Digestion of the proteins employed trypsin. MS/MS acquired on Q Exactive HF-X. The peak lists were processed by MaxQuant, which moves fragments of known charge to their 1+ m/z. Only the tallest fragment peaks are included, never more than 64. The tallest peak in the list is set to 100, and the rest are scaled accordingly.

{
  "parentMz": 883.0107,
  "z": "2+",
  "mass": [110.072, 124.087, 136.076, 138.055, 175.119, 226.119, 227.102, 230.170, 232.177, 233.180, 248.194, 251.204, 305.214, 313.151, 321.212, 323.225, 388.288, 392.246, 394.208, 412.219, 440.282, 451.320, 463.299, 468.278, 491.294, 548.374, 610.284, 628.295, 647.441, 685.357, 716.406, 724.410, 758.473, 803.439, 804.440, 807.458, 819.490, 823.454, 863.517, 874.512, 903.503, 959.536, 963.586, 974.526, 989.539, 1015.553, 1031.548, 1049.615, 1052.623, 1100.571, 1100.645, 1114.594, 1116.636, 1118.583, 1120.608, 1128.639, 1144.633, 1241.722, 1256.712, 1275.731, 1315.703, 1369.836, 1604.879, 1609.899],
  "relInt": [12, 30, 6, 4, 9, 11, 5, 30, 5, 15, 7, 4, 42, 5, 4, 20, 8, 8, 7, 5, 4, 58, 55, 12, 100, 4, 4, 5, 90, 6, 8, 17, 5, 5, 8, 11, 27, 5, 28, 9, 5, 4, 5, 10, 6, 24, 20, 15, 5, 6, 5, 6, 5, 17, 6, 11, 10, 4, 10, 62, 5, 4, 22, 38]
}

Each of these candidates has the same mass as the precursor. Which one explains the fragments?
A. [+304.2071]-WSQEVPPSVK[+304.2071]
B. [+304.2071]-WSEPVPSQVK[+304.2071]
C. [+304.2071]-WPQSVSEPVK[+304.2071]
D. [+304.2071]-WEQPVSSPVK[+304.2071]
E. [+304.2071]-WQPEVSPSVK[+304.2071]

[+304.2071]-WPQSVSEPVK[+304.2071], labeled C.

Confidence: very strong, 99%
Identified fragments:
  451.320 y1 +K[+304.2071]
  647.441 y3 +PV
  863.517 y5 +SE
  1049.615 y7 +SV
  491.294 b1 +[+304.2071]-W
  716.406 b3 +PQ
  803.439 b4 +S
  989.539 b6 +VS
  1118.583 b7 +E
  758.473 y4-H2O
  1256.712 y9-H2O
  1100.571 b7-H2O
  463.299 a1
  226.119 internal PQ
  227.102 internal EP
  313.151 internal PQS
  412.219 internal PQSV
  628.295 internal PQSVSE
  305.214 tag ion